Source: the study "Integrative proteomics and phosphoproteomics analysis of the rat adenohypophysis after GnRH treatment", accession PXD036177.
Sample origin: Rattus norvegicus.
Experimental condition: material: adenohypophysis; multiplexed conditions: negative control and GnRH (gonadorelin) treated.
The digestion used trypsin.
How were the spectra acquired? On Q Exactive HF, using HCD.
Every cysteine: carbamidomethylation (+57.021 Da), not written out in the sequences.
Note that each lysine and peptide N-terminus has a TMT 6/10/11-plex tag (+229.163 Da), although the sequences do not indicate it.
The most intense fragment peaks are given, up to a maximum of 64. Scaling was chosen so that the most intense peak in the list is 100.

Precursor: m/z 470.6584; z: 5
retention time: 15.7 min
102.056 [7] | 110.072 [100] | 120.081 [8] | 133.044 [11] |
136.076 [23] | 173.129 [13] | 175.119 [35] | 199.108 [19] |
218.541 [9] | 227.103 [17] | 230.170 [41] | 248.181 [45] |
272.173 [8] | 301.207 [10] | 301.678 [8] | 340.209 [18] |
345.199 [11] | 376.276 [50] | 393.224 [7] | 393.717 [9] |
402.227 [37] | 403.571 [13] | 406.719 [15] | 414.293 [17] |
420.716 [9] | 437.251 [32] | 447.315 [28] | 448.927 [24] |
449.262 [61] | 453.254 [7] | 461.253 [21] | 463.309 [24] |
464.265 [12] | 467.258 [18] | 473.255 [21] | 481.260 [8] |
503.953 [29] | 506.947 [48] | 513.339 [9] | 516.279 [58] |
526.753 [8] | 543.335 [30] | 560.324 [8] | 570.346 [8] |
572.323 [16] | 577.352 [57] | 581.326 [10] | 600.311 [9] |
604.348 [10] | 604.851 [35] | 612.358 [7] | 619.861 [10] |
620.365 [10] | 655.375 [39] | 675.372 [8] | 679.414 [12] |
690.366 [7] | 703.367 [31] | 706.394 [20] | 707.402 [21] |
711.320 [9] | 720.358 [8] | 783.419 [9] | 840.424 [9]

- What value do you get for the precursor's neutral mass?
  Neutral mass = 5 × (m/z − 1.00728) = 2348.256 Da.

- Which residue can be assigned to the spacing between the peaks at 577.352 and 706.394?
  The gap comes to 129.042. The residue that fits is glutamate (E), residue mass 129.043.

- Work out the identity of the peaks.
  376.276  y1 +K
463.309  y2 +S
577.352  y3 +N
706.394  y4 +E
402.227  y5++ +P
503.953  y9+++
301.207  b1 +A
414.293  b2 +L
543.335  b3 +E
703.367  b4 +C
840.424  b5 +H
420.716  b5++
526.753  b7++ +PD
516.279  b9+++ +KH
560.324  y3-NH3
393.224  y5-H2O++
393.717  y5-NH3++
675.372  a4
570.346  internal PDK
707.402  internal HPDK
102.056  imm(E)
110.072  imm(H)
133.044  imm(C(cam))
230.170  whole tag

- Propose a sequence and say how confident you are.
  1) ALECHPDKHPENSK (99%)

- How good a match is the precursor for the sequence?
  Calculation gives m/z 470.6576, hence an error of +1.7 ppm.

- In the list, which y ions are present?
  y1, y2, y3, y4, y5 and y9.

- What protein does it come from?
  DnaJ homolog subfamily C member 12 (Dnajc12, Q925T0), residues 38 to 51.